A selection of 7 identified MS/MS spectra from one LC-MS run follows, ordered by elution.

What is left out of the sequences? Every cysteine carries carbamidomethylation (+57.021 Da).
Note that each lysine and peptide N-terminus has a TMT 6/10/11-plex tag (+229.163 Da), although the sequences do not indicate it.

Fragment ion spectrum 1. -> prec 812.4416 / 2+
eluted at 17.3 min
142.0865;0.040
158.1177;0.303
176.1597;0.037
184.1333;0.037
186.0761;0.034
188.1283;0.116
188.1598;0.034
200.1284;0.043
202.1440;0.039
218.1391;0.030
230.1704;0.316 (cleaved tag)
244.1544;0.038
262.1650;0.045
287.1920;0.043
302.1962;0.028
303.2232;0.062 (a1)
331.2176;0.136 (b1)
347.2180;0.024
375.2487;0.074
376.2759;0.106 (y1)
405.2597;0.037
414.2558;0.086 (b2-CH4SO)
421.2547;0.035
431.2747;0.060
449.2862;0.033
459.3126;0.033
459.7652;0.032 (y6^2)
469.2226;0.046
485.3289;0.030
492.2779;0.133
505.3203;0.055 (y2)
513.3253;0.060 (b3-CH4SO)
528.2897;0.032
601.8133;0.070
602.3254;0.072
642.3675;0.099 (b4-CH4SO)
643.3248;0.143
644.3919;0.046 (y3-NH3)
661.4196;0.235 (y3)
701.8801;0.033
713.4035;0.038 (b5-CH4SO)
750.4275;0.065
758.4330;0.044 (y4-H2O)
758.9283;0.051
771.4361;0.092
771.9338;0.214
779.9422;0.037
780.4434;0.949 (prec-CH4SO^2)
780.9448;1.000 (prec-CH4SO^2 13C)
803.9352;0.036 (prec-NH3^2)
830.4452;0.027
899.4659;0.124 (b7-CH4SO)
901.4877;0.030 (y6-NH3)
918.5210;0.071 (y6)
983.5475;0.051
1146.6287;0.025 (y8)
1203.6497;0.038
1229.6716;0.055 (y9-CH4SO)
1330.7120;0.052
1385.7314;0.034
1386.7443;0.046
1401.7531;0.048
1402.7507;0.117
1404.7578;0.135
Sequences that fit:
- TM(ox)VEAADREK 90%
Formula: C62[13C]8H120N16[15N]2O23S
Intensity explained: 57%
Cleavages seen: 6 of 9
Order not fixed by the main ion series: V3-E4, A5-D7

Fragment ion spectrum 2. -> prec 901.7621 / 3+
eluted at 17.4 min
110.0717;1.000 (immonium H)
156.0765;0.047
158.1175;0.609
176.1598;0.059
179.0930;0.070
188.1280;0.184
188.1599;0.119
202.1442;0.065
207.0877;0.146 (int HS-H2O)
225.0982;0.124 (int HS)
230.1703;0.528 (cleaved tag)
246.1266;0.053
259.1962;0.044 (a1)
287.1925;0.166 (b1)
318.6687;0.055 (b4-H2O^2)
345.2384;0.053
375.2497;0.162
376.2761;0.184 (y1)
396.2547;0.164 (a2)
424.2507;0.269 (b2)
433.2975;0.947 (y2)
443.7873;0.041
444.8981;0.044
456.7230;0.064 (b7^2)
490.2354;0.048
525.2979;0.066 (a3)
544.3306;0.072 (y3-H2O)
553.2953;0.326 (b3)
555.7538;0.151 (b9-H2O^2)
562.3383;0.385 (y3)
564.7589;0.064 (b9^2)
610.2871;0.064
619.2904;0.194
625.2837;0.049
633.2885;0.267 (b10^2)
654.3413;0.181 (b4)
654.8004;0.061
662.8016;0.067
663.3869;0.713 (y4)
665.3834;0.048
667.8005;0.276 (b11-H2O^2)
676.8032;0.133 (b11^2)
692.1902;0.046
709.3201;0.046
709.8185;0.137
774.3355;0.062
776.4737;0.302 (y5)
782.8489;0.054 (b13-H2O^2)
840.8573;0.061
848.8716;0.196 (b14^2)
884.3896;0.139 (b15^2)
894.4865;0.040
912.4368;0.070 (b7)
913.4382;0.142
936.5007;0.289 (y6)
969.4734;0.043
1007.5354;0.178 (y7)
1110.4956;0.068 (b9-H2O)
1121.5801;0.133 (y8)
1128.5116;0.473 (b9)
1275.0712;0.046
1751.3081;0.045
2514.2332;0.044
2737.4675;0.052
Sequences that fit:
- GHETSGNTDHSTENACLTEGK 99%
Formula: C103[13C]8H177N31[15N]2O43S
Intensity explained: 75%
Cleavages seen: 16 of 20
Order not fixed by the main ion series: S5-N7, T8-D9, T12-E13

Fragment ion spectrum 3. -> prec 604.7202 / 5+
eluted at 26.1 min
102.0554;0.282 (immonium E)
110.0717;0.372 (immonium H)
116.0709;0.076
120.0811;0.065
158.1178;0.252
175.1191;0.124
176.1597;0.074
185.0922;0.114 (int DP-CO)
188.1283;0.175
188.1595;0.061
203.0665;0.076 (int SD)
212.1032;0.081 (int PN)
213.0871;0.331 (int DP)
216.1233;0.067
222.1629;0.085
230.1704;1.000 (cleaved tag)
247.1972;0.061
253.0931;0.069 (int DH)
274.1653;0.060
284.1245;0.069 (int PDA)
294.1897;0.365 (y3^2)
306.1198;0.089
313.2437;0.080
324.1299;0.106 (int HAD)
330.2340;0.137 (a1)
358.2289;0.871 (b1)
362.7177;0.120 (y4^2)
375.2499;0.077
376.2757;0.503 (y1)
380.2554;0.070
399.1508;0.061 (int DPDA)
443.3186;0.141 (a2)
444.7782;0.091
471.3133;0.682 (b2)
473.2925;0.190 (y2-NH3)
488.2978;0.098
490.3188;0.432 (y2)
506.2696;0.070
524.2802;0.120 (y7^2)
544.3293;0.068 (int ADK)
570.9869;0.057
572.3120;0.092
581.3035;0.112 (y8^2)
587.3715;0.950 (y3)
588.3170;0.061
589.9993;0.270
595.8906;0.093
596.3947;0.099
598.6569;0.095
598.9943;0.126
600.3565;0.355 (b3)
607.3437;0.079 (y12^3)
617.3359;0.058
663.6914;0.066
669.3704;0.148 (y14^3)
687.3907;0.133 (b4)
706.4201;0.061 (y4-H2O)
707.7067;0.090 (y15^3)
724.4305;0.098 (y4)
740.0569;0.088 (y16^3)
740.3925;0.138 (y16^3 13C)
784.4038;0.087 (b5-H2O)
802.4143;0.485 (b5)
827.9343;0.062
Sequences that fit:
- QIESDPDADKSTLNHADHPNK 99%
Formula: C120[13C]12H210N33[15N]3O44
Intensity explained: 77%
Cleavages seen: 14 of 20
Order not fixed by the main ion series: A8-D9, K10-L13, H15-D17

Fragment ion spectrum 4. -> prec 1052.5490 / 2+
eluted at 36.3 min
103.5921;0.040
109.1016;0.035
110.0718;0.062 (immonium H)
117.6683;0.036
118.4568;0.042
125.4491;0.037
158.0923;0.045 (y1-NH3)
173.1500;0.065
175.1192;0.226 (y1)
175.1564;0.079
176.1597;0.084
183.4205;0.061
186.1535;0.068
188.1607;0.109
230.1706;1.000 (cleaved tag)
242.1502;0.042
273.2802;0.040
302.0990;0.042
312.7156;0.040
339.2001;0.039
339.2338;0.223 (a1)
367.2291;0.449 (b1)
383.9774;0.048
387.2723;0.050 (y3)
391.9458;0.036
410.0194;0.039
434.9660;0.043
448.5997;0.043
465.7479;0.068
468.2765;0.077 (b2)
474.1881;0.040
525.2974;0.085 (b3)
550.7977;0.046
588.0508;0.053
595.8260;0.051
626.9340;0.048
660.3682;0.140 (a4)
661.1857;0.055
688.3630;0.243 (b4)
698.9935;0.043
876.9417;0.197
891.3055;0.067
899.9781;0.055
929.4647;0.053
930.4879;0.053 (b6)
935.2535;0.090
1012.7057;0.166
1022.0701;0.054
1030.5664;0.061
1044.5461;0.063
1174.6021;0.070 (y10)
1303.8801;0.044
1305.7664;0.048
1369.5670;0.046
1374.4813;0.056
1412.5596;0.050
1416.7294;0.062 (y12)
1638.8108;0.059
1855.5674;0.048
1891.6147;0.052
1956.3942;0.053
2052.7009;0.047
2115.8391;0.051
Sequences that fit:
- HTGYLEVSEQSQELVR 90%
Formula: C88[13C]4H147N24[15N]O31
Intensity explained: 50%
Cleavages seen: 7 of 15
Order not fixed by the main ion series: L5-E6, V7-E13, L14-V15

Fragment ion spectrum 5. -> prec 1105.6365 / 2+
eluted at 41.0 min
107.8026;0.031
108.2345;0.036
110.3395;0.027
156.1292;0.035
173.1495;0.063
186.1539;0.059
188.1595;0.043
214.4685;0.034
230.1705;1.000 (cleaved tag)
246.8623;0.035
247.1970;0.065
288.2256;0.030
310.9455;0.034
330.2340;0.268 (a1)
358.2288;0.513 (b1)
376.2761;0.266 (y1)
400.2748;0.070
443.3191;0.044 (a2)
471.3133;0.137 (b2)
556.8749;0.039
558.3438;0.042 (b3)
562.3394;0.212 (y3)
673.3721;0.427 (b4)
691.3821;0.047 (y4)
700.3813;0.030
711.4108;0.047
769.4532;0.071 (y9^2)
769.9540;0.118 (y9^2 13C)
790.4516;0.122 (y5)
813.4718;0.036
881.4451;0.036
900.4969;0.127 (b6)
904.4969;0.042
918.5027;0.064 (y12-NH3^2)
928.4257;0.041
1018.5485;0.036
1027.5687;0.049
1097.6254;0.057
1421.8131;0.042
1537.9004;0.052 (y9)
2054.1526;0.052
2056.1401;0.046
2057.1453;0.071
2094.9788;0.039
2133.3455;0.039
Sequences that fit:
- QLSDLNYKVEGEK 99%
Formula: C90[13C]12H167N20[15N]3O30
Intensity explained: 74%
Cleavages seen: 9 of 12
Order not fixed by the main ion series: L5-N6, Y7-K8, G11-E12

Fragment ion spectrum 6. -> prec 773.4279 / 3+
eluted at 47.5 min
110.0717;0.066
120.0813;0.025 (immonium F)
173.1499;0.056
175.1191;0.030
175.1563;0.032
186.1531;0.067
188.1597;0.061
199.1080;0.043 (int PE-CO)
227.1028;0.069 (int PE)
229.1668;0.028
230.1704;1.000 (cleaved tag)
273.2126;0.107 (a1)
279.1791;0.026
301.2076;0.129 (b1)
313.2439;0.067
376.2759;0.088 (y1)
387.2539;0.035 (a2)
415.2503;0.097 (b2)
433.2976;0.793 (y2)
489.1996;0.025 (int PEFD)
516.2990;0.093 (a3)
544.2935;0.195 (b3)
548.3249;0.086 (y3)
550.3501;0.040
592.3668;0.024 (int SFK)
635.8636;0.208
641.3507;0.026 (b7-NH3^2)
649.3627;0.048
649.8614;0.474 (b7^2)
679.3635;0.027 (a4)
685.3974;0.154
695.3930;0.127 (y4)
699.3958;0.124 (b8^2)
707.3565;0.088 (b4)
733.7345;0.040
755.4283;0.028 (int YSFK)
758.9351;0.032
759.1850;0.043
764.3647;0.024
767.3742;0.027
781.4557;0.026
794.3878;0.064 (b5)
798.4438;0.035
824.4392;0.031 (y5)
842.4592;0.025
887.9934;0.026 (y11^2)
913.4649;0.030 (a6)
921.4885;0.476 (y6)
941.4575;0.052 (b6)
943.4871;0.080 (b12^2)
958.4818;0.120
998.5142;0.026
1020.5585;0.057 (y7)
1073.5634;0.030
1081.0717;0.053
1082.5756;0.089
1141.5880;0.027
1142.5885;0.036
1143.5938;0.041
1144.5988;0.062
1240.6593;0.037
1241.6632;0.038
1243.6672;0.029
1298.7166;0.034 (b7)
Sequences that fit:
- ANEYSFKVPEFDGK 99%
Formula: C99[13C]12H167N20[15N]3O30
Intensity explained: 73%
Cleavages seen: 13 of 13
Order not fixed by the main ion series: none

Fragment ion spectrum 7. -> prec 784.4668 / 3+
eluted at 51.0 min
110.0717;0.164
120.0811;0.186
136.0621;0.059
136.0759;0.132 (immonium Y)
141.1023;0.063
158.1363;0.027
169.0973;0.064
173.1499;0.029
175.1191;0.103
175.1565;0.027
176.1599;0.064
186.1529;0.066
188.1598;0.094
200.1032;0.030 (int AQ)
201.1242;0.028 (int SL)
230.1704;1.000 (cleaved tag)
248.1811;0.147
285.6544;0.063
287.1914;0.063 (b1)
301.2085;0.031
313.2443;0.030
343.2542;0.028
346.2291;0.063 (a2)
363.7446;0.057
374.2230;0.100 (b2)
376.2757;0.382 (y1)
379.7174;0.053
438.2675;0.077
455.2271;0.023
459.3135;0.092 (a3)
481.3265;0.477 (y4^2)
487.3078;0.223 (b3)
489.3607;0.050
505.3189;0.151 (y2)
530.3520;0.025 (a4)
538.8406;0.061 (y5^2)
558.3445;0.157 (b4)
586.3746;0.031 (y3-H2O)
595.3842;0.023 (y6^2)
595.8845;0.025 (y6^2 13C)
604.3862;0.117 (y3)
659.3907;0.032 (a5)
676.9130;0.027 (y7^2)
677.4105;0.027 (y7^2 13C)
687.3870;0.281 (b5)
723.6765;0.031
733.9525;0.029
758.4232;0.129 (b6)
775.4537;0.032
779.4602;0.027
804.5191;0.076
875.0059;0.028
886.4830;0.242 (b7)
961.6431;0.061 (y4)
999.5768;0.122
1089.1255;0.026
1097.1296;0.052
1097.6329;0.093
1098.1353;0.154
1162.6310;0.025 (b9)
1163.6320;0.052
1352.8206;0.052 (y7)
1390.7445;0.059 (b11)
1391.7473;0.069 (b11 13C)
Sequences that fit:
- GSLAEAQIYLDKVEK 99%
Formula: C98[13C]12H182N21[15N]3O31
Intensity explained: 65%
Cleavages seen: 14 of 14
Order not fixed by the main ion series: none

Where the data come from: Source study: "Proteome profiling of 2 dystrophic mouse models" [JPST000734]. Sampled organism(s): Mus musculus. Experimental condition: strain: C57BL/6 background; material: tibialis anterior muscle; health: mixed: healthy and Duchenne muscular dystrophy models; time: 16 weeks of age; multiplexed genotypes: wild type, mdx, mdx52 (3 mice each); fraction: IEF fraction 66. Peptides were produced with trypsin as the protease. Fragment spectra were generated by HCD and measured on Q Exactive.